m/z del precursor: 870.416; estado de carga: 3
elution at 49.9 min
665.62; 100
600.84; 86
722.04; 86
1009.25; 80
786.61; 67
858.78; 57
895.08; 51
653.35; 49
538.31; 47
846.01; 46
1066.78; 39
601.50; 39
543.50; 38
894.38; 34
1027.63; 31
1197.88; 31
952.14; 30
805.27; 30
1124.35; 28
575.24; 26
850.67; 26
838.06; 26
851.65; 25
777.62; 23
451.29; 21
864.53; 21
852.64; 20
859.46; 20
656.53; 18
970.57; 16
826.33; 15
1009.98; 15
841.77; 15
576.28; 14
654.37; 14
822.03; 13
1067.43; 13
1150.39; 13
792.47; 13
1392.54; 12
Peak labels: 451.29 (y1 +K(+304.21)) | 538.31 (y2 +S) | 653.35 (y3 +D) | 543.50 (y4^2 +K(+304.21)) | 600.84 (y5^2 +D) | 665.62 (y6^2 +E) | 722.04 (y7^2 +L) | 786.61 (y8^2 +E) | 894.38 (y10^2 +SE) | 952.14 (y11^2 +D) | 1009.25 (y12^2 +N) | 1066.78 (y13^2 +D) | 1124.35 (y14^2 +D) | 1197.88 (y15^2 +F) | 777.62 (y8-H2O^2) | 805.27 (b7-NH3) | 1150.39 (b10-NH3) | 1027.63 (b15-H2O^2) | 575.24 (b5-H2O or b10-H2O^2) | 864.53 (precursor-H2O^3) | 654.37 (y3 M+1)
Candidate sequences:
1. QSFDDNDSEELEDK(+304.21)DSK(+304.21) (secure, 99%)
Calculated monoisotopic mass: 2608.2273 Da | Matched intensity: 66% | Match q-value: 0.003 | Observed mass: 2608.226 Da | Order not fixed by the main ion series: Q1-S2, S8-E9

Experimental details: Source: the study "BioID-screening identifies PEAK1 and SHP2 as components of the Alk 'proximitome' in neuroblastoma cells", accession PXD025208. Organism: Homo sapiens. Recorded for this sample: strain: neuroblastoma cell line expressing inducible ALK-BirA*; material: cells; extract: streptavidin pull-down of biotinylated proteins. Proteins were digested with trypsin. MS/MS on Orbitrap Fusion Lumos, fragmentation by CID. Low-resolution MS/MS; allow 0.5 m/z on fragment masses.